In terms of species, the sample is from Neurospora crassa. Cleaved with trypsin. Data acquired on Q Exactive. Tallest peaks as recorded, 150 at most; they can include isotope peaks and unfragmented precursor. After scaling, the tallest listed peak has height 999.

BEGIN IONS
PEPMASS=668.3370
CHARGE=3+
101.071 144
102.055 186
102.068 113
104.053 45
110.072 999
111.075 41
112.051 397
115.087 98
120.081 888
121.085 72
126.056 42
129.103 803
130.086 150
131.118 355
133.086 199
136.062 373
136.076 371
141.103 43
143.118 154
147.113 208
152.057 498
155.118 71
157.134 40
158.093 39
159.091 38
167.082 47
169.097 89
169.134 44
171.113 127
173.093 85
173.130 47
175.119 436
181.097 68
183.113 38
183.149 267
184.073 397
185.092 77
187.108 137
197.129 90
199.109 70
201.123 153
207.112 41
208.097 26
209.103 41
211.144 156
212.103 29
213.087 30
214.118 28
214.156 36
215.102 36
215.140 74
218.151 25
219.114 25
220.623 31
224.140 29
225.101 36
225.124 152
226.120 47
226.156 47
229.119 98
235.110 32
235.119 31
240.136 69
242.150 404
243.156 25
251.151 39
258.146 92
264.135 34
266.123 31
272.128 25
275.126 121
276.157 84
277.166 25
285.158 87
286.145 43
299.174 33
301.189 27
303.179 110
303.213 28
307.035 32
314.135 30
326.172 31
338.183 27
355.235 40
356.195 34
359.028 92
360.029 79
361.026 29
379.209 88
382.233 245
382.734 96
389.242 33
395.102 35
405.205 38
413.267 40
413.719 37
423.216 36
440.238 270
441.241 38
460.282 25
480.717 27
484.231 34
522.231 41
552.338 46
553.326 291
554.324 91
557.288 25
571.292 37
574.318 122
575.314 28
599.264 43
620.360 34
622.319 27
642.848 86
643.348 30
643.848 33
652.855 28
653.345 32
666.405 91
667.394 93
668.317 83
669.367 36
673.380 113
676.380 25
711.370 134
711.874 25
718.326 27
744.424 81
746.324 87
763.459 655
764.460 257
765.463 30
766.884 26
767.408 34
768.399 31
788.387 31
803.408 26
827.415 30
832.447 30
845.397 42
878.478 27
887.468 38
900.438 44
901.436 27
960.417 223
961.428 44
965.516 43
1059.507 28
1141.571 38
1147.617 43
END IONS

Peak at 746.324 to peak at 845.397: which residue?
Here the gap is 99.073, a match for valine (V) with its residue mass of 99.068.

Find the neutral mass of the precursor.
2001.989 Da, from (m/z − 1.00728) × 3.

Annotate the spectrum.
147.11 (y1) | 276.16 (y2) | 389.24 (y3) | 460.28 (y4) | 574.32 (y5) | 673.38 (y6) | 744.42 (y7) | 484.23 (b5) | 599.26 (b6) | 746.32 (b7) | 845.40 (b8) | 960.42 (b9) | 480.72 (b9++) | 1059.51 (b10) | 129.10 (y1-H2O) | 130.09 (y1-NH3) | 258.15 (y2-H2O) | 557.29 (y5-NH3) | 1141.57 (y11-NH3) | 571.29 (y11-NH3++) | 242.15 (internal AAV) | 285.16 (internal AVN) | 299.17 (internal NAL) | 356.20 (internal AAVN) | 102.06 (Imm-E) | 110.07 (Imm-H) | 120.08 (Imm-F) | 111.08 (Imm-H isotope) | 121.09 (Imm-F isotope) | 243.16 (internal AAV isotope) | 961.43 (b9 isotope)

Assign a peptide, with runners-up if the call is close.
  GFAHADFVDVEAAVNALEK: 99%

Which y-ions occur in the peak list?
y1, y2, y3, y4, y5, y6 and y7.

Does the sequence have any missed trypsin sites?
None were missed.